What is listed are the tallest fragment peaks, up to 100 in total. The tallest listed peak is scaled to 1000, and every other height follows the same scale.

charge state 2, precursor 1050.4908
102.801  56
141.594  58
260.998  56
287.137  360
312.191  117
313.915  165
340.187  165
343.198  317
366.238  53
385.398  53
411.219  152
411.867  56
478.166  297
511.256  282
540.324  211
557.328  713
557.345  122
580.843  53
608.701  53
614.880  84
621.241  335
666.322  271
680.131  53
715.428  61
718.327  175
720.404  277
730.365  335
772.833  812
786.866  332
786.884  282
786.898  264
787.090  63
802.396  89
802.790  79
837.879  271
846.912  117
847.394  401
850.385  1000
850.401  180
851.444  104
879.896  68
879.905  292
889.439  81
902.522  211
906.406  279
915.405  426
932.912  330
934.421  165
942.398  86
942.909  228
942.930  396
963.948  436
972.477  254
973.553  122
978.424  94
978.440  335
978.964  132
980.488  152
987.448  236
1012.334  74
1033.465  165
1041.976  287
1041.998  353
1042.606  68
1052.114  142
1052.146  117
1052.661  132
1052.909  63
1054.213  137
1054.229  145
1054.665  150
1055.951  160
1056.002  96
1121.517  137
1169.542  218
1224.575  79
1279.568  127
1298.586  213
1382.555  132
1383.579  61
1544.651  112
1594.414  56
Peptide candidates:
* ASIAGEHHETSEMYPEIAK | 90%
Modifications: none
Mass error: +1.9 ppm
Explained intensity: 21%
Backbone bonds with an ion: 7 of 18
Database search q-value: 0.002
Source protein: Ferritin-like diiron domain-containing protein (NEF87_002171, A0ABY6HTK6)
Taxon: Candidatus Lokiarchaeum
Fragment matches:
ion	m/z
y5+	557.328
y6+	720.404
y7+	851.444
y8+	980.488
b4+	343.198
b7+	666.322
b10+	1033.465
y11-H2O+	1279.568
y16-NH3++	906.406
b6-H2O+	511.256
b17-H2O++	932.912
p-NH3++	1041.976
internal-PEI	340.187

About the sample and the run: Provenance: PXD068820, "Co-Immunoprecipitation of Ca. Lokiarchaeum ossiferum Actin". The biological source of the sample is Candidatus Lokiarchaeum ossiferum. Recorded for this sample: material: formaldehyde-crosslinked cell lysate; treatment: IgG beads (control); extract: immunoprecipitation, on-bead digest. The digest was prepared with trypsin. Spectrometer: timsTOF HT.